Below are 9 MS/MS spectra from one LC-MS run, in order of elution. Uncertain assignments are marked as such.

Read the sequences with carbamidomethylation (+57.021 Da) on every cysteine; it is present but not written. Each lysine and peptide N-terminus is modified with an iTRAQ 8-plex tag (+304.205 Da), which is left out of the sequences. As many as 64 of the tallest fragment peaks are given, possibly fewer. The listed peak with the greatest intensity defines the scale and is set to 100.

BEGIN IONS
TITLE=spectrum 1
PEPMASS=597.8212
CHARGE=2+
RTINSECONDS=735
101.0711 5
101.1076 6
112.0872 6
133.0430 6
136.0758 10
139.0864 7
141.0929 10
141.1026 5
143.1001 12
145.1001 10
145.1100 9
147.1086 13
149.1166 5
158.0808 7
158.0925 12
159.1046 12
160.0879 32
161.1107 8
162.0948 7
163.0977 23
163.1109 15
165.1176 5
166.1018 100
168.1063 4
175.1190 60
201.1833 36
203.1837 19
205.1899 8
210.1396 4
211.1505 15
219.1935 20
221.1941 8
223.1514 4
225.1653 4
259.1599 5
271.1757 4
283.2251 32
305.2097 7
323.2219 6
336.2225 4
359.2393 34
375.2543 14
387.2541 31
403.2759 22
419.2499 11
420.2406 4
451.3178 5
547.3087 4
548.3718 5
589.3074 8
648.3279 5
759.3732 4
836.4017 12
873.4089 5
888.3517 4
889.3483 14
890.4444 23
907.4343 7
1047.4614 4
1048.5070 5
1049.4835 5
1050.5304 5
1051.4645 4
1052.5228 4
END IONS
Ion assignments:
m/z 175.1190: y1
m/z 359.2393: y3
m/z 158.0925: y1-NH3
m/z 836.4017: b5
m/z 419.2499: b1
m/z 589.3074: precursor-NH3++
m/z 907.4343: b6
m/z 305.2097: intact tag
m/z 112.0872: immonium R-NH3
m/z 648.3279: y6
m/z 101.0711: immonium Q
m/z 271.1757: y2-NH3
m/z 547.3087: b2
m/z 759.3732: y7-NH3
Suggested sequence: NQSSDALR
P(correct): 0.55

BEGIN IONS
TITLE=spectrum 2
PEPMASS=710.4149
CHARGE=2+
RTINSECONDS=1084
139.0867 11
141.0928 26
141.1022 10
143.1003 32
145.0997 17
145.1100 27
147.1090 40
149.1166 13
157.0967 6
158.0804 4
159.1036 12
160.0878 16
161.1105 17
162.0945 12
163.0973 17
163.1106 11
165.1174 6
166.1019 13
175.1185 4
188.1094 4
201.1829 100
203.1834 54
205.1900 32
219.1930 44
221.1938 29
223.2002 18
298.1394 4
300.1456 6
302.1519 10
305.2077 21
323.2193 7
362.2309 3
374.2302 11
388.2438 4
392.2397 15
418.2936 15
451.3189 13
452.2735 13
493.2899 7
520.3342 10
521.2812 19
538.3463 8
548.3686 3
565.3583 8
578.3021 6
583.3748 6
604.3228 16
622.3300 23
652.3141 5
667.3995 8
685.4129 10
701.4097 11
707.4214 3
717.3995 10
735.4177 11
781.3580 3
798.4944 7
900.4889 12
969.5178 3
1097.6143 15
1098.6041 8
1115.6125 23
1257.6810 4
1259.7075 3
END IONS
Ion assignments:
m/z 622.3300: b3
m/z 305.2077: intact tag
m/z 521.2812: b2
m/z 604.3228: b3-H2O
m/z 392.2397: b1
m/z 451.3189: y1
m/z 701.4097: precursor-H2O++
m/z 735.4177: b4
m/z 520.3342: y2-H2O
m/z 685.4129: y3
m/z 717.3995: b4-H2O
m/z 538.3463: y2
m/z 667.3995: y3-H2O
m/z 493.2899: a2
m/z 798.4944: y4
m/z 969.5178: b6
m/z 707.4214: a4
Suggested sequence: SETIFSK
P(correct): 0.90
Modifications: only the fixed ones; Elemental formula: C50[13C]14H106N14[15N]2O19; Matched intensity: 21%; From protein: Protein kinase C inhibitor (MAE_17430, B0JW85); Organism: Microcystis aeruginosa

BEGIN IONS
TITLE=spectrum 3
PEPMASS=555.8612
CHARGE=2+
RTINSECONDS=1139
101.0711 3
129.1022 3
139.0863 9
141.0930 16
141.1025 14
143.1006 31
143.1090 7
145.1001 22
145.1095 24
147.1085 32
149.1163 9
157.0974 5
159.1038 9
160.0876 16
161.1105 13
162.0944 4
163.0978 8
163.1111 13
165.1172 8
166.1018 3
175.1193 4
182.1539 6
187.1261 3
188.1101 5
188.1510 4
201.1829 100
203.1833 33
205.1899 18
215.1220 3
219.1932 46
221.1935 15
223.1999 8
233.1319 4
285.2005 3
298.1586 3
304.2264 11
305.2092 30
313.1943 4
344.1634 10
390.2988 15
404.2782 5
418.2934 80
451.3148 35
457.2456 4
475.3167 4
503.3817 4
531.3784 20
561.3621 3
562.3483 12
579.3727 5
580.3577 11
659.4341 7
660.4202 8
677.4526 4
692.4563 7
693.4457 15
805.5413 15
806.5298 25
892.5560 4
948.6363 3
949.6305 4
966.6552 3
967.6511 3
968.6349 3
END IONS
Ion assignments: no ion series assigned
Suggested sequence: no reliable match

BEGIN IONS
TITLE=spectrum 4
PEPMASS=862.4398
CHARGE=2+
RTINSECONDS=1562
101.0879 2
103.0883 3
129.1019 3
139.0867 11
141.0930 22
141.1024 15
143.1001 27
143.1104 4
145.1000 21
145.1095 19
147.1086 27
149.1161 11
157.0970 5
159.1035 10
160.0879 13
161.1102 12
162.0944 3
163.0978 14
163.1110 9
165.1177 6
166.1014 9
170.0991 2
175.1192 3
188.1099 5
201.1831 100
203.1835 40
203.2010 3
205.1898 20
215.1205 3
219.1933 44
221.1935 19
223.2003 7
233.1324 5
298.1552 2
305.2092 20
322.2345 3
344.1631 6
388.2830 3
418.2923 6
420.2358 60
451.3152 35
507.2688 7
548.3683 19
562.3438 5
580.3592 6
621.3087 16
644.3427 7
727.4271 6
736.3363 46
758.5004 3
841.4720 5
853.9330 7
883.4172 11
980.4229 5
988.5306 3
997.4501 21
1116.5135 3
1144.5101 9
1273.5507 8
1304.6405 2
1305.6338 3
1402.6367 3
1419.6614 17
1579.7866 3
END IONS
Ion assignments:
m/z 420.2358: b1
m/z 736.3363: b4
m/z 451.3152: y1
m/z 997.4501: b6
m/z 305.2092: intact tag
m/z 621.3087: b3
m/z 883.4172: b5
m/z 1144.5101: b7
m/z 1273.5507: b8
m/z 507.2688: b2
m/z 853.9330: precursor-NH3++
m/z 727.4271: y3
m/z 580.3592: y2
m/z 562.3438: y2-H2O
m/z 980.4229: b6-NH3
m/z 841.4720: y4
m/z 1116.5135: a7
m/z 988.5306: y5
m/z 1305.6338: y8 isotope
m/z 1304.6405: y8
Suggested sequence: DSNDFNFEK
P(correct): 0.99
Modifications: only the fixed ones; Elemental formula: C62[13C]14H114N18[15N]2O25; Matched intensity: 33%; From protein: Protein kinase domain-containing protein (MAE_48840, B0JVW3); Organism: Microcystis aeruginosa

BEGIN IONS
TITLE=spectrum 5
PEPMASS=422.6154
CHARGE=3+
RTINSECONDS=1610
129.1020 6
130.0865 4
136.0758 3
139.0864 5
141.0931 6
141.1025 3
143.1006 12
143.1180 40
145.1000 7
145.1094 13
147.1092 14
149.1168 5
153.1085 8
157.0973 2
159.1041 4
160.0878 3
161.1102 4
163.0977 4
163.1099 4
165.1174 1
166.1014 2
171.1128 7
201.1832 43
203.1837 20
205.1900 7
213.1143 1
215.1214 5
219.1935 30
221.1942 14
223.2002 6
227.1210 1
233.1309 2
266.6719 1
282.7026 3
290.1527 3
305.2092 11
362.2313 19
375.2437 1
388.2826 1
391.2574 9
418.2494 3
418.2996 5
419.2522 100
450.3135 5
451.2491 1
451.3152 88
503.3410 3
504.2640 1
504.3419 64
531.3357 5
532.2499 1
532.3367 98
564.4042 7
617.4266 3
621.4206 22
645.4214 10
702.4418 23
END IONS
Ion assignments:
m/z 419.2522: b2
m/z 532.3367: b3
m/z 451.3152: y1
m/z 504.3419: a3
m/z 143.1180: int. GL-CO
m/z 702.4418: b5
m/z 621.4206: y3
m/z 362.2313: b1
m/z 305.2092: intact tag
m/z 645.4214: b4
m/z 391.2574: a2
m/z 564.4042: y2
m/z 171.1128: int. GL
m/z 617.4266: a4
m/z 282.7026: y2++
Suggested sequence: GGLIGIK
P(correct): 0.85
Modifications: only the fixed ones; Elemental formula: C44[13C]14H104N14[15N]2O14; Matched intensity: 65%; From protein: Single-stranded DNA-binding protein (ssb, B0JQ04); Organism: Microcystis aeruginosa

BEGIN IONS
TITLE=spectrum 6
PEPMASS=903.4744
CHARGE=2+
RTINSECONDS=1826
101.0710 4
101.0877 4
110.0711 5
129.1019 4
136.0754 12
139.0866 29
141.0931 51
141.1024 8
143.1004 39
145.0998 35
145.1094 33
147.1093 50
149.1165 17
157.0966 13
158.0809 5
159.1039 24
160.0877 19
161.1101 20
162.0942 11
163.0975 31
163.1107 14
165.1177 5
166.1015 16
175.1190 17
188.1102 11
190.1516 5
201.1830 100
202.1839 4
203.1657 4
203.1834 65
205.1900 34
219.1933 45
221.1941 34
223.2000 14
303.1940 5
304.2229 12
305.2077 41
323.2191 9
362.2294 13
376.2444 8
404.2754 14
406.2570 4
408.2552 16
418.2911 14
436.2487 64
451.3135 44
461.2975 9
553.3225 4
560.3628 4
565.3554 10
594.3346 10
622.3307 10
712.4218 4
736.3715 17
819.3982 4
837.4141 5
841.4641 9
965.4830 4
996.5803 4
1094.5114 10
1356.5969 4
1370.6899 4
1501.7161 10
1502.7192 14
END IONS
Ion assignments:
m/z 436.2487: b1
m/z 451.3135: y1
m/z 305.2077: intact tag
m/z 736.3715: b3
m/z 408.2552: a1
m/z 622.3307: b2
m/z 565.3554: y2
m/z 594.3346: a2
m/z 1094.5114: b6
m/z 841.4641: y4
m/z 837.4141: b4
m/z 819.3982: b4-H2O
m/z 712.4218: y3
m/z 1370.6899: y8
m/z 101.0710: immonium Q
Suggested sequence: MWNTQEFNK
P(correct): 0.98
Modifications: only the fixed ones; Elemental formula: C67[13C]14H124N20[15N]2O22S; Matched intensity: 22%; From protein: Transcriptional regulator (MAE_20890, B0JXT4); Organism: Microcystis aeruginosa

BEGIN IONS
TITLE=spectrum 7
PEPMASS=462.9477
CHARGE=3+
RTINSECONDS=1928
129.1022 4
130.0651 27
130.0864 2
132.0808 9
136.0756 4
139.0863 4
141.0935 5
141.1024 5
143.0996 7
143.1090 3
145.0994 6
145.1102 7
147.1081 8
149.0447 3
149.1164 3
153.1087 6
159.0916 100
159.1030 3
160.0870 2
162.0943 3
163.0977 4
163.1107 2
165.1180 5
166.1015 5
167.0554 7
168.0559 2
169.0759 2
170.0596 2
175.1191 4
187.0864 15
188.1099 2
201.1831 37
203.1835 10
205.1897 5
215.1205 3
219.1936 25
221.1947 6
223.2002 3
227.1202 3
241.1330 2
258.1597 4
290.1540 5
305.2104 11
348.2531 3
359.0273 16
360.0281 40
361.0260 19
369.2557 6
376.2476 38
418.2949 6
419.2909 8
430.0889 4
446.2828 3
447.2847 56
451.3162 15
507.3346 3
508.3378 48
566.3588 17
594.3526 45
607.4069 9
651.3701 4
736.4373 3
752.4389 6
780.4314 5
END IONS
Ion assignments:
m/z 159.0916: immonium W
m/z 447.2847: b2
m/z 508.3378: y2
m/z 594.3526: b3
m/z 376.2476: b1
m/z 566.3588: a3
m/z 451.3162: y1
m/z 305.2104: intact tag
m/z 607.4069: y3
m/z 419.2909: a2
m/z 752.4389: a4
m/z 780.4314: b4
m/z 348.2531: a1
Suggested sequence: AAFWVGK
P(correct): 0.85
Modifications: only the fixed ones; Elemental formula: C53[13C]14H103N15[15N]2O14; Matched intensity: 50%; From protein: Lytic transglycosylase catalytic (MAE_31350, B0JL18); Organism: Microcystis aeruginosa

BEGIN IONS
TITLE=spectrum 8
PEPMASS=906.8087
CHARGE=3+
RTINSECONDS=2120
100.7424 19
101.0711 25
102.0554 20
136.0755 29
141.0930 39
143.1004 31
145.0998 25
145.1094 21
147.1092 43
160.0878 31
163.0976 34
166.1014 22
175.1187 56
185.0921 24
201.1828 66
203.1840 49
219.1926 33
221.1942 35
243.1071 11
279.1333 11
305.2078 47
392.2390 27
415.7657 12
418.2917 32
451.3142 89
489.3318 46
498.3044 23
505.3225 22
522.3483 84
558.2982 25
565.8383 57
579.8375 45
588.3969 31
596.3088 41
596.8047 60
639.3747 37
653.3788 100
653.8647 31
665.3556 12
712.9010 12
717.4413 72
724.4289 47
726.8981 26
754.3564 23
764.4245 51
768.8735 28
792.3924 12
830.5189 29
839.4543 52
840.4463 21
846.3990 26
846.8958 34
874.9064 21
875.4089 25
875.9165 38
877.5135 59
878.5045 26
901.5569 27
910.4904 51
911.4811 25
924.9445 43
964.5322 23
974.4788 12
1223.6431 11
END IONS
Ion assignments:
m/z 653.3788: y3
m/z 451.3142: y1
m/z 522.3483: y2
m/z 877.5135: b5
m/z 839.4543: y5
m/z 764.4245: b4
m/z 910.4904: y6
m/z 305.2078: intact tag
m/z 724.4289: y4
m/z 392.2390: b1
m/z 101.0711: immonium Q
m/z 964.5322: b6
m/z 505.3225: b2
m/z 840.4463: y13-H2O++
m/z 102.0554: immonium E
m/z 665.3556: b3
m/z 1223.6431: b9
Suggested sequence: SICVLSGTTTEQNLADAMAK
P(correct): 0.99
Modifications: only the fixed ones; Elemental formula: C100[13C]14H196N30[15N]2O39S2; Matched intensity: 33%; From protein: Amino acid transport system substrate-binding protein (MAE_57080, B0JHW8); Organism: Microcystis aeruginosa

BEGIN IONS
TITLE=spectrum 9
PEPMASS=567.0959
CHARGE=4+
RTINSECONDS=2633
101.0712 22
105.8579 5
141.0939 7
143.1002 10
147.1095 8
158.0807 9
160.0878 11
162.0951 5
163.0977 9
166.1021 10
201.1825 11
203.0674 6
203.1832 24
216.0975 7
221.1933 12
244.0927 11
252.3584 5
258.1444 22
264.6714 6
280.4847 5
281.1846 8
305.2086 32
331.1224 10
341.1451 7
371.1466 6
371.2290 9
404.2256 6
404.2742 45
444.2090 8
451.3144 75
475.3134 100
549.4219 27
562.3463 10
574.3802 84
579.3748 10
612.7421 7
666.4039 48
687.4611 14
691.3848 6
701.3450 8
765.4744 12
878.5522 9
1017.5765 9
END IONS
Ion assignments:
m/z 475.3134: b2
m/z 574.3802: b3
m/z 451.3144: y1
m/z 666.4039: y3
m/z 404.2742: b1
m/z 305.2086: intact tag
m/z 101.0712: immonium Q
m/z 258.1444: int. SAV
m/z 687.4611: b4
m/z 765.4744: y4
m/z 244.0927: int. DQ
m/z 562.3463: y2-NH3
m/z 579.3748: y2
m/z 331.1224: int. SDQ
m/z 878.5522: y5
m/z 1017.5765: b7
m/z 216.0975: int. SQ
Suggested sequence: VAVLSDQISAVIVSQK
P(correct): 0.99
Modifications: only the fixed ones; Elemental formula: C87[13C]14H177N25[15N]2O30; Matched intensity: 69%; From protein: UPF0367 protein MAE_19160 (MAE_19160, B0JWQ8); Organism: Microcystis aeruginosa

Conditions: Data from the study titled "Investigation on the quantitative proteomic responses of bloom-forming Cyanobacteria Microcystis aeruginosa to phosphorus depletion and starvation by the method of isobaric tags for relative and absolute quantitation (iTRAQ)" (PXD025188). The sample was obtained from Microcystis aeruginosa. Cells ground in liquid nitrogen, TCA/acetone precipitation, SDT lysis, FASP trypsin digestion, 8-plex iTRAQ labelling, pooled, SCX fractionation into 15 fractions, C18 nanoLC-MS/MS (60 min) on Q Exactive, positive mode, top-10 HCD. Sample details: strain: FACHB-905; material: cells; medium: BG-11 with varied phosphorus; time: 7 days; mixed conditions: phosphorus 5.4 mg/L (2 replicates), 0.054 mg/L (3 replicates), 0 mg/L (3 replicates); fraction: SCX fraction 8. Proteolysis: trypsin. Setup: Q Exactive HF, HCD.